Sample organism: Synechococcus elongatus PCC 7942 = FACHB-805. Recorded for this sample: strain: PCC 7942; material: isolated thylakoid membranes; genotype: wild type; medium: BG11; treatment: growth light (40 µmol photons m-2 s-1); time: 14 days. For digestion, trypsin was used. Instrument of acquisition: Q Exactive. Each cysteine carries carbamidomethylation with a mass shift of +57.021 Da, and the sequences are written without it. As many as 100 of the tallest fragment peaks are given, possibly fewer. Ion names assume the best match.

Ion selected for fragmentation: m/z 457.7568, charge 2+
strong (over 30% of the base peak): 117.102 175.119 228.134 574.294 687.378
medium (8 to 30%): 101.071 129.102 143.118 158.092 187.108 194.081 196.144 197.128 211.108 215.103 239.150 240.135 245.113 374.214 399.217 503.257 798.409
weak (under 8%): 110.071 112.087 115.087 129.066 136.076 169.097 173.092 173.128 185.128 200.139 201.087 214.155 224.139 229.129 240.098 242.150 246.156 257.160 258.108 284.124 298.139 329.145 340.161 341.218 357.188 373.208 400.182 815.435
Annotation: y(1) +R at 175.12, y(2) +A at 246.16, y(3) +Q at 374.21, y(4) +E at 503.26, y(5) +A at 574.29, y(6) +I at 687.38, y(7) +Q at 815.44, b(2) +VQ at 228.13, b(3) +I at 341.22, y(1)-17 at 158.09, y(2)-17 at 229.13, y(3)-17 at 357.19, y(7)-17 at 798.41, y(7)-18(2+) at 399.22, b(2)-17 at 211.11, a(2) at 200.14, AE-28 internal at 173.09, IA internal at 185.13, AE internal at 201.09, QI-28 internal at 214.16, EQ-18 internal at 240.10, QI internal at 242.15, EQ internal at 258.11, AEQ internal at 329.15, AEQA internal at 400.18, immonium Q at 101.07, immonium R-17 at 112.09
Putative peptide: VQIAEQAR (confidence 99%)
Modifications: none | Calculated monoisotopic mass: 913.4981 Da | Matched intensity: 68% | Backbone bonds with an ion: 7 of 7 | Order not shown by the fragments: none